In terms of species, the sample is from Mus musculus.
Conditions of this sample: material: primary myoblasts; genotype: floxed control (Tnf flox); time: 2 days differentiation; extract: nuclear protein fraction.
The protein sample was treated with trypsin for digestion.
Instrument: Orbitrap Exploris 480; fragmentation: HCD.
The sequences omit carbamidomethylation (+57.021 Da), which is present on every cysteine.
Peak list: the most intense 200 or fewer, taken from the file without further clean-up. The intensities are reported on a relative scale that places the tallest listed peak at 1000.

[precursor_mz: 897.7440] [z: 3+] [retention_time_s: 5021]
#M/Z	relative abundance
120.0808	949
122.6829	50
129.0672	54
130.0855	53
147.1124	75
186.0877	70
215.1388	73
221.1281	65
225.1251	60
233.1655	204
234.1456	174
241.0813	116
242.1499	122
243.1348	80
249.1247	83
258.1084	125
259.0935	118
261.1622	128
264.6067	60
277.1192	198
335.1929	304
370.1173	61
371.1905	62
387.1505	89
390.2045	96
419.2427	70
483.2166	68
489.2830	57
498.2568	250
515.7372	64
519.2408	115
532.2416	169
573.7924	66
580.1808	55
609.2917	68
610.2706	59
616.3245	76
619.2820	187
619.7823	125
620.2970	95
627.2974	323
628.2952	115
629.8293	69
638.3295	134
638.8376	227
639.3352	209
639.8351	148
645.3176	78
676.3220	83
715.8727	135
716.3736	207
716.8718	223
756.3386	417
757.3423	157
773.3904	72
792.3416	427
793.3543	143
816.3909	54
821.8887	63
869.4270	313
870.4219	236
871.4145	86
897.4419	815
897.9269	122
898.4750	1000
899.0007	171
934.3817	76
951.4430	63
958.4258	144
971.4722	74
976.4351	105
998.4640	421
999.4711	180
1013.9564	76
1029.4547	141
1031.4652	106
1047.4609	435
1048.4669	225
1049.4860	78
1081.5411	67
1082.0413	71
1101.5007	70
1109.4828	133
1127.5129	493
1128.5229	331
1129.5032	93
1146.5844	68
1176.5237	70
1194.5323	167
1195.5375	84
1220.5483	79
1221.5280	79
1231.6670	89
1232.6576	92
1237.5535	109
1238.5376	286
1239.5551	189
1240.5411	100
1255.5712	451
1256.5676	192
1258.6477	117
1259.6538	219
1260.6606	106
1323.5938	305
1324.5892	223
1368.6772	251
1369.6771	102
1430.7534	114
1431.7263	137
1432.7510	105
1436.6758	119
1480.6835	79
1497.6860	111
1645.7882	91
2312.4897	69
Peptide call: FLEETGDPSAFEIQEELEEYTSK - 99%
Modified residues: none; Precursor error: -0.8 ppm; Backbone bonds with an ion: 19 of 22; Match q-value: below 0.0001; Precursor neutral mass: 2690.210 Da
Explained peaks: y1 +K 147.11 | y2 +S 234.15 | y3 +T 335.19 | y4 +Y 498.26 | y5 +E 627.30 | y6 +E 756.34 | y7 +L 869.43 | y8 +E 998.46 | y9 +E 1127.51 | y10 +Q 1255.57 | y11 +I 1368.68 | y12 +E 1497.69 | b2 +FL 261.16 | b3 +E 390.20 | b4 +E 519.24 | b5 +T 620.30 | b7 +GD 792.34 | b9 +PS 976.44 | b10 +A 1047.46 | b11 +F 1194.53 | b12 +E 1323.59 | b13 +I 1436.68 | y1-17 130.09 | y5-18 609.29 | y5-17 610.27 | y9-18 1109.48 | y10-18 1237.55 | y10-17 1238.54 | y10-18(2+) 619.28 | y11-17(2+) 676.32 | y12-17 1480.68 | b9-18 958.43 | b10-18 1029.45 | b11-18 1176.52 | a2 233.17 | internal LE-28 215.14 | internal LE-18 225.13 | internal EE-18 241.08 | internal IQ 242.15 | internal LE 243.13 | internal FE-28 249.12 | internal QE 258.11 | internal EE 259.09 | internal FE 277.12 | internal EIQ 371.19 | internal QEE 387.15 | internal PSAFE 532.24 | imm F 120.08 | y10-18(2+) M+1 619.78 | y5 M+1 628.30 | y6 M+1 757.34 | y8 M+1 999.47 | b10 M+1 1048.47 | y9 M+1 1128.52 | b11 M+1 1195.54 | y10 M+1 1256.57 | b12 M+1 1324.59 | y11 M+1 1369.68